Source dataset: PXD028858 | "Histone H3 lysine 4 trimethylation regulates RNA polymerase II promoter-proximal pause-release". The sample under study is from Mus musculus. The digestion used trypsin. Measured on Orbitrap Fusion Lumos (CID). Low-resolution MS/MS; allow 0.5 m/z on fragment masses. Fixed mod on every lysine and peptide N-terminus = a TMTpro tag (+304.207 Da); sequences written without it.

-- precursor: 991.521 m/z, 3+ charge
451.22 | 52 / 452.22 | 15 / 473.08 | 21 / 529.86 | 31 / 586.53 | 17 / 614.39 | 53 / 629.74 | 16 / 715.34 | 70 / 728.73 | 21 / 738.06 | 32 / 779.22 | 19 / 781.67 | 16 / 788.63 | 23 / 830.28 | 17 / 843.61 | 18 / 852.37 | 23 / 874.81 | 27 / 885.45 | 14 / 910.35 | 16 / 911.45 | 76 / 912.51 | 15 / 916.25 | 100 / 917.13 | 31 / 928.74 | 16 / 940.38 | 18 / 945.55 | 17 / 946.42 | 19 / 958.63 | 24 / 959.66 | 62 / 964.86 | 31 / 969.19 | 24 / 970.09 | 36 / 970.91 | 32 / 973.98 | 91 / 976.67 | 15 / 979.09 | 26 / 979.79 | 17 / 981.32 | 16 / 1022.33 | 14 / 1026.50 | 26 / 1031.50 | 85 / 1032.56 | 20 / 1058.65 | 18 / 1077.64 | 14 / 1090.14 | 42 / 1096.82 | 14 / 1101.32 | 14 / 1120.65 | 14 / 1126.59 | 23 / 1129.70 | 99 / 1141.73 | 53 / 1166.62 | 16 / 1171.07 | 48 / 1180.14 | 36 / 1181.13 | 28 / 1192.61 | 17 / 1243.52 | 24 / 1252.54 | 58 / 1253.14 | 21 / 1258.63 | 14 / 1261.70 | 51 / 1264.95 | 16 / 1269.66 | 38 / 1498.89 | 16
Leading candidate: GDHLFALLSSETQQDDPVTYK
Confidence in the match: almost certain, 99%
Modifications: only the fixed ones
Formula: C120[13C]14H208N28[15N]4O43
Calculated monoisotopic mass: 2971.5424 Da
Protein match: Putative helicase MOV-10 (Mov10, P23249)
Position in protein: 395-415
Precursor neutral mass: 2971.541 Da
Order not shown by the fragments: G1-A6, S10-E11, P17-V18
Interpreted peaks:
451.22 | 52 <y1> / 452.22 | 15 <y1 iso1> / 473.08 | 21 <unassigned> / 529.86 | 31 <b7 2+> / 586.53 | 17 <b8 2+> / 614.39 | 53 <y2> / 629.74 | 16 <unassigned> / 715.34 | 70 <y3> / 728.73 | 21 <unassigned> / 738.06 | 32 <b11 2+> / 779.22 | 19 <unassigned> / 781.67 | 16 <unassigned> / 788.63 | 23 <b12 2+> / 830.28 | 17 <unassigned> / 843.61 | 18 <b13-H2O 2+> / 852.37 | 23 <b13 2+> / 874.81 | 27 <unassigned> / 885.45 | 14 <unassigned> / 910.35 | 16 <unassigned> / 911.45 | 76 <y5> / 912.51 | 15 <y5 iso1> / 916.25 | 100 <b14 2+> / 917.13 | 31 <unassigned> / 928.74 | 16 <unassigned> / 940.38 | 18 <unassigned> / 945.55 | 17 <b6> / 946.42 | 19 <unassigned> / 958.63 | 24 <unassigned> / 959.66 | 62 <unassigned> / 964.86 | 31 <unassigned> / 969.19 | 24 <unassigned> / 970.09 | 36 <unassigned> / 970.91 | 32 <unassigned> / 973.98 | 91 <b15 2+> / 976.67 | 15 <unassigned> / 979.09 | 26 <unassigned> / 979.79 | 17 <unassigned> / 981.32 | 16 <unassigned> / 1022.33 | 14 <unassigned> / 1026.50 | 26 <y6> / 1031.50 | 85 <b16 2+> / 1032.56 | 20 <unassigned> / 1058.65 | 18 <b7> / 1077.64 | 14 <unassigned> / 1090.14 | 42 <unassigned> / 1096.82 | 14 <unassigned> / 1101.32 | 14 <unassigned> / 1120.65 | 14 <b18-H2O 2+> / 1126.59 | 23 <unassigned> / 1129.70 | 99 <b18 2+> / 1141.73 | 53 <y7> / 1166.62 | 16 <unassigned> / 1171.07 | 48 <unassigned> / 1180.14 | 36 <y18 2+ or b19 2+> / 1181.13 | 28 <unassigned> / 1192.61 | 17 <unassigned> / 1243.52 | 24 <unassigned> / 1252.54 | 58 <unassigned> / 1253.14 | 21 <unassigned> / 1258.63 | 14 <b9> / 1261.70 | 51 <b20 2+> / 1264.95 | 16 <unassigned> / 1269.66 | 38 <y8> / 1498.89 | 16 <y10>